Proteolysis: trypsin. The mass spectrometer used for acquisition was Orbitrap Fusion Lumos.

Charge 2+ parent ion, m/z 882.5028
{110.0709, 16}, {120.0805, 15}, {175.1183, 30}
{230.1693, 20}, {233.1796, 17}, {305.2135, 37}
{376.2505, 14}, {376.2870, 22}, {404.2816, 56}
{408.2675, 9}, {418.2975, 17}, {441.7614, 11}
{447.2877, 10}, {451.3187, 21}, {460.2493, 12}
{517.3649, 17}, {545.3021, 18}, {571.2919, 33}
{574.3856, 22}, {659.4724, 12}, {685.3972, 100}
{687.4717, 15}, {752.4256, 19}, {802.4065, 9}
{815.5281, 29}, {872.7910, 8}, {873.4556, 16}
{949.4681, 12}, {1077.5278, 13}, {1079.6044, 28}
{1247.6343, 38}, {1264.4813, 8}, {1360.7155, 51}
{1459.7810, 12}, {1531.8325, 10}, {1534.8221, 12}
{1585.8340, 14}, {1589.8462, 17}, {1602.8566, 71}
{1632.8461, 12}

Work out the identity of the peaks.
404.2816 → b1
1360.7155 → y11
1247.6343 → y10
305.2135 → cleaved tag
175.1183 → y1
815.5281 → b5
574.3856 → b3
376.2870 → a1
545.3021 → y4
517.3649 → b2
687.4717 → b4
120.0805 → F immonium
1077.5278 → y8
659.4724 → a4
949.4681 → y7
802.4065 → y6

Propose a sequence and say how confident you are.
(+304.21)-VLGLQFQEIQER, 99%

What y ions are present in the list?
y1, y4, y6, y7, y8, y10 and y11.

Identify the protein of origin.
Guanylate cyclase soluble subunit alpha-2 (Gucy1a2, F8VQK3), residues 159 to 170.